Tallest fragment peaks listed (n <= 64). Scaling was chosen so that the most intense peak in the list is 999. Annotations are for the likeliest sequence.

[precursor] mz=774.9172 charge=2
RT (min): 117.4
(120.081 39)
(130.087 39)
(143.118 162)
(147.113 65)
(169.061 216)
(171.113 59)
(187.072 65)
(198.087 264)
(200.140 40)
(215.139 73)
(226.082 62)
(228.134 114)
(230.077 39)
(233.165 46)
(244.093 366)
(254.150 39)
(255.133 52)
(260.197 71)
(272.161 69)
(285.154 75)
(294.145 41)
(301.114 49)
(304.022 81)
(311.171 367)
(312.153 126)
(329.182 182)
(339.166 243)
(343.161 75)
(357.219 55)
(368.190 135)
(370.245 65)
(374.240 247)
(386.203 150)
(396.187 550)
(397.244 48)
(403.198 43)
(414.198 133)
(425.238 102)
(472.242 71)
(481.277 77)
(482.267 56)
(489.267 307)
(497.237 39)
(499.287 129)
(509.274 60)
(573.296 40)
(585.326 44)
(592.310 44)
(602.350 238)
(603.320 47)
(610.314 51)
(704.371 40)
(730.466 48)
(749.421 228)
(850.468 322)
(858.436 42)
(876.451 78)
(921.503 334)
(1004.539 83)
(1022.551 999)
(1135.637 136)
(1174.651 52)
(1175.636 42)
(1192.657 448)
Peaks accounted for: 147.113 -> y(1) +K | 260.197 -> y(2) +L | 374.240 -> y(3) +N | 489.267 -> y(4) +D | 602.350 -> y(5) +L | 749.421 -> y(6) +F | 850.468 -> y(7) +T | 921.503 -> y(8) +A | 1022.551 -> y(9) +T | 1135.637 -> y(10) +I | 1192.657 -> y(11) +G | 187.072 -> b(2) +EG | 244.093 -> b(3) +G | 414.198 -> b(5) +LG | 130.087 -> y(1)-NH3 | 472.242 -> y(4)-NH3 | 585.326 -> y(5)-NH3 | 1004.539 -> y(9)-H2O | 1174.651 -> y(11)-H2O | 1175.636 -> y(11)-NH3 | 169.061 -> b(2)-H2O | 226.082 -> b(3)-H2O | 339.166 -> b(4)-H2O | 396.187 -> b(5)-H2O | 509.274 -> b(6)-H2O | 610.314 -> b(7)-H2O | 386.203 -> a(5) | 143.118 -> internal GL-CO | 171.113 -> internal GL | 200.140 -> internal NL-CO | 215.139 -> internal IT | 228.134 -> internal NL | 230.077 -> internal DN | 254.150 -> internal GIT-H2O | 272.161 -> internal GIT | 285.154 -> internal GGLG | 343.161 -> internal LDN | 120.081 -> immonium F
Match: EGGLGITATFLDNLK
Assignment confidence: firm
Modified residues: none
Calculated mass: 1547.8195 Da
Precursor error: +0.2 ppm
Backbone bonds with an ion: 13 of 14
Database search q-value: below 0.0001
Protein: Multifunctional fusion protein (rpoB, A0ABN0B7Z4)
Taxon: Helicobacter cinaedi
Order taken from the database: E1-G2

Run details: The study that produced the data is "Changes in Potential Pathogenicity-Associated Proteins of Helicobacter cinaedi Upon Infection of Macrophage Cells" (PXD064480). Taxonomy: Helicobacter cinaedi CCUG 18818 = ATCC BAA-847. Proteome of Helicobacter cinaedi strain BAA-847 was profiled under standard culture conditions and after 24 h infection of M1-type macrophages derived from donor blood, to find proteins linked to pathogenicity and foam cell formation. Sample details: strain: ATCC BAA-847. Digestion: trypsin. Which instrument? Q Exactive HF.